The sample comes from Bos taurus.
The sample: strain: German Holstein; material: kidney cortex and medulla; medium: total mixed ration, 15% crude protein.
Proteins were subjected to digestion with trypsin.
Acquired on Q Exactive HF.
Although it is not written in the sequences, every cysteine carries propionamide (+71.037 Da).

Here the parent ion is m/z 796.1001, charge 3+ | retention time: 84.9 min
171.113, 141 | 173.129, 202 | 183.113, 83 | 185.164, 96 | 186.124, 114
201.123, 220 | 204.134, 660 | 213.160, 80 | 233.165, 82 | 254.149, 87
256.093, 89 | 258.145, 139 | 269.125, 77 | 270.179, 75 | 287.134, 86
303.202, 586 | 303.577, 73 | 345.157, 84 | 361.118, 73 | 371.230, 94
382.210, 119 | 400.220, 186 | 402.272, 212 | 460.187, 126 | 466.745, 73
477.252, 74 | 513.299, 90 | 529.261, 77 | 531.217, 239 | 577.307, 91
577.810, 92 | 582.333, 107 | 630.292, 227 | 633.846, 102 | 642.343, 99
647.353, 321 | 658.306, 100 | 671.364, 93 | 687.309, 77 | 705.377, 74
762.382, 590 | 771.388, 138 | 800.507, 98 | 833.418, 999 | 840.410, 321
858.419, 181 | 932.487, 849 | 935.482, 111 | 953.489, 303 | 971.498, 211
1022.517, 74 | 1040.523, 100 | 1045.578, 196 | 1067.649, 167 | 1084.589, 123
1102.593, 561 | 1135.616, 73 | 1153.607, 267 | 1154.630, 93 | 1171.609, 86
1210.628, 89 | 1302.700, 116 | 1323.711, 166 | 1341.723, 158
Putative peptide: ISAGALEESILSLGIVADCAVVGK
Assignment confidence: confident
Molecular formula: C104H180N26O35S
Calculated mass: 2385.2825 Da
Matched intensity: 79%
Protein: Acyl-CoA synthetase short-chain family member 3, mitochondrial (ACSS3, A7MB45)
Observed mass: 2385.278 Da
Residues the ladder does not order: I1-S2, A3-A5, C19-A20, G23-K24
Marked peaks: [(171.11, "internal-LG"), (173.13, "a2"), (183.11, "b2-H2O"), (185.16, "internal-IV-CO"), (186.12, "y2-H2O"), (201.12, "b2"), (204.13, "y2"), (213.16, "internal-IV"), (254.15, "b3-H2O"), (258.15, "internal-SLG"), (270.18, "internal-GIV"), (287.13, "internal-SAGA"), (303.20, "y3"), (345.16, "internal-CAV"), (361.12, "internal-ADC"), (371.23, "internal-LSLG"), (382.21, "b5-H2O"), (400.22, "b5"), (402.27, "y4"), (460.19, "internal-VADC"), (466.75, "y9++"), (513.30, "b6"), (642.34, "b7"), (647.35, "y6"), (762.38, "y7"), (771.39, "b8"), (833.42, "y8"), (840.41, "b9-H2O"), (858.42, "b9"), (932.49, "y9"), (953.49, "b10-H2O"), (971.50, "b10"), (1045.58, "y10"), (1084.59, "b11"), (1102.59, "y11"), (1153.61, "b12-H2O"), (1171.61, "b12"), (1302.70, "y13"), (1323.71, "b14-H2O"), (1341.72, "b14")]